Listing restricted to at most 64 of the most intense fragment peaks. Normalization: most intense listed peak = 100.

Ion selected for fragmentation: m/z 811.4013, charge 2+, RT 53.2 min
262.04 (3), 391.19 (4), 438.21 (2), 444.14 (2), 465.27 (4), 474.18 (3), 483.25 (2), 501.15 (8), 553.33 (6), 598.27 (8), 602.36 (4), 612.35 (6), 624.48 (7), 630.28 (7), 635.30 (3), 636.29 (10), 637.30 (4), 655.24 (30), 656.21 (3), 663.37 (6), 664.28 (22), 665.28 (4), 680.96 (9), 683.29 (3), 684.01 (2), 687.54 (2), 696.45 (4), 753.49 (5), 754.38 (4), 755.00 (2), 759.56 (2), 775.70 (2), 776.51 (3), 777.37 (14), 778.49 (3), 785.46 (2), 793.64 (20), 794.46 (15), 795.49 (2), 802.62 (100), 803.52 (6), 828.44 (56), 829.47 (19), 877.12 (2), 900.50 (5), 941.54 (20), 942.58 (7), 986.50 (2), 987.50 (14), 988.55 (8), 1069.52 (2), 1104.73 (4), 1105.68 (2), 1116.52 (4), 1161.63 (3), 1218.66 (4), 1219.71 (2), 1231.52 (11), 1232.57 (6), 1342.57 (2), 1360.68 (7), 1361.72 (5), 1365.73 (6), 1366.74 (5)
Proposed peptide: QQFGGYLPENELAR [confident, 99%]
Modifications: none; Precursor error: -1.0 ppm; Explained intensity: 58%; Backbone bonds with an ion: 7 of 13; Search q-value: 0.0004; Taxon: Butyrivibrio fibrisolvens; Neutral mass: 1620.788 Da; Residues whose order the peaks leave open: P8-E9, N10-R14
Annotated peaks:
602.36,y5
828.44,y7
941.54,y8
1104.73,y9
1161.63,y10
1218.66,y11
1365.73,y12
794.46,b7
444.14,b4-NH3
501.15,b5-NH3
663.37,b6-H2O
664.28,b6-NH3
776.51,b7-H2O
777.37,b7-NH3
1116.52,b10-H2O
802.62,precursor-H2O++
665.28,b6-NH3 13C
778.49,b7-NH3 13C
795.49,b7 13C
829.47,y7 13C
942.58,y8 13C
1105.68,y9 13C
1219.71,y11 13C
1366.74,y12 13C

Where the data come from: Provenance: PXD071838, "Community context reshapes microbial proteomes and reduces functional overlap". The proteins were cleaved with trypsin. The method of fragmentation was CID. Fragments were measured at unit resolution, so match them within 0.5 m/z.